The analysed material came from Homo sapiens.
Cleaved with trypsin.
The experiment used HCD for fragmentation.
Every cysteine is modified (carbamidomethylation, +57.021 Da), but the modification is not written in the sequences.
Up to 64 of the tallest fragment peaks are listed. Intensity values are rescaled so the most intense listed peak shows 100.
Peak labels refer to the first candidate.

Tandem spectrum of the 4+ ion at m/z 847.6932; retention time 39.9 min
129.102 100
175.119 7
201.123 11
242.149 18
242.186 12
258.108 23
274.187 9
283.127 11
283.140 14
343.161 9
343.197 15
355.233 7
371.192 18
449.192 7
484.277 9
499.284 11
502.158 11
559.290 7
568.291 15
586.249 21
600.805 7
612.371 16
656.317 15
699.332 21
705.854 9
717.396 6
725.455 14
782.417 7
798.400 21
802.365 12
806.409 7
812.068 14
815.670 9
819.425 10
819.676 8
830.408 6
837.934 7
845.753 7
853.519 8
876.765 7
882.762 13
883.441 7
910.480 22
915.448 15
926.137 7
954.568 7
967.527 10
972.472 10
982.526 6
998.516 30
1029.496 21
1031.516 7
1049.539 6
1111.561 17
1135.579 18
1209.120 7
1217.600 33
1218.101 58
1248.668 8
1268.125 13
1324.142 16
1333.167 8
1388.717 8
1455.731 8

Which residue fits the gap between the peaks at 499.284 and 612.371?
The residue matching the gap of 113.087 is leucine or isoleucine (L/I), residue mass 113.084.

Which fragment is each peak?
y1 175.12; int. SL 201.12; int. LQ 242.15; b2 242.19; int. GEA 258.11; int. LQT 343.20; int. LLQ 355.23; int. GEAL 371.19; y3 449.19; b5 499.28; int. PDCE 502.16; y9-H2O(2+) 559.29; y9(2+) 568.29; y4 586.25; b6 612.37; y5 699.33; y12(2+) 717.40; b7 725.46; y6 798.40; y20(3+) 812.07; y28(4+) 819.43; y28(4+) 13C 819.68; y14-NH3(2+) 837.93; y21(3+) 845.75; b8 853.52; y15(2+) 910.48; y23(3+) 926.14; b9 954.57; y8 998.52; y27(3+) 1049.54; y18(2+) 1111.56; y9 1135.58; y20(2+) 1217.60; y20(2+) 13C 1218.10; y10 1248.67; y21(2+) 1268.13; y23(2+) 1388.72; b13 1455.73

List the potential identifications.
LKGEALLQTPDCEIKEEGKIHSLVLHNCR
Match confidence: 99%